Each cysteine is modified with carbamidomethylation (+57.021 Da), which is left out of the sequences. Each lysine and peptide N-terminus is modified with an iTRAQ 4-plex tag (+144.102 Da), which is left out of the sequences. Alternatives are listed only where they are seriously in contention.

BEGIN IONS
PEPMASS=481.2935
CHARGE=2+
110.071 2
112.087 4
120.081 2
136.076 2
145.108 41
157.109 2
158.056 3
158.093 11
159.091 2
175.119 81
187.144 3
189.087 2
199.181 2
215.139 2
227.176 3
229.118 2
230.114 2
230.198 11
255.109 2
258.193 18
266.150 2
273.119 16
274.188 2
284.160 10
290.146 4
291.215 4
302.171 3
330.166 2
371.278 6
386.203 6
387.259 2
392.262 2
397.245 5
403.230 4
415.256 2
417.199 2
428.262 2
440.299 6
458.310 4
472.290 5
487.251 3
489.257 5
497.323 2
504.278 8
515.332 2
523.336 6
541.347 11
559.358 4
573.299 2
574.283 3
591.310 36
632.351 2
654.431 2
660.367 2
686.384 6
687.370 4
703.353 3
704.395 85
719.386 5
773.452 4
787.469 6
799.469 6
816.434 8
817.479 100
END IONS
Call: ILSTIDR 0.99
Theoretical neutral mass: 960.5726 Da
Mass error: -0.1 ppm
Cleavages seen: 6 of 6
Protein: 26S proteasome regulatory subunit 6B (Psmc4, P54775)
Protein's organism: Mus musculus
Stretches of unproven order: none
Identified fragments: 112.087 (immonium R-NH3), 145.108 (whole tag), 157.109 (y1-H2O), 158.093 (y1-NH3), 175.119 (y1), 187.144 (internal-TI-CO), 189.087 (internal-ST), 215.139 (internal-TI), 229.118 (internal-ID), 230.198 (a1), 258.193 (b1), 273.119 (y2-NH3), 284.160 (internal-LST-H2O), 290.146 (y2), 302.171 (internal-LST), 330.166 (internal-TID), 371.278 (b2), 386.203 (y3-NH3), 403.230 (y3), 415.256 (internal-LSTI), 417.199 (internal-STID), 440.299 (b3-H2O), 458.310 (b3), 472.290 (precursor-H2O 2+), 487.251 (y4-NH3), 504.278 (y4), 541.347 (b4-H2O), 559.358 (b4), 573.299 (y5-H2O), 574.283 (y5-NH3), 591.310 (y5), 654.431 (b5-H2O), 686.384 (y6-H2O), 687.370 (y6-NH3), 704.395 (y6), 787.469 (b6)

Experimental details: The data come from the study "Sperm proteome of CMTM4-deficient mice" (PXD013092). The sample material stems from Mus musculus. Experimental condition: material: sperm; itraq mix: Cmtm4 knockout and wild type. The peptides result from digestion with trypsin. The mass spectrometer used for acquisition was Q Exactive.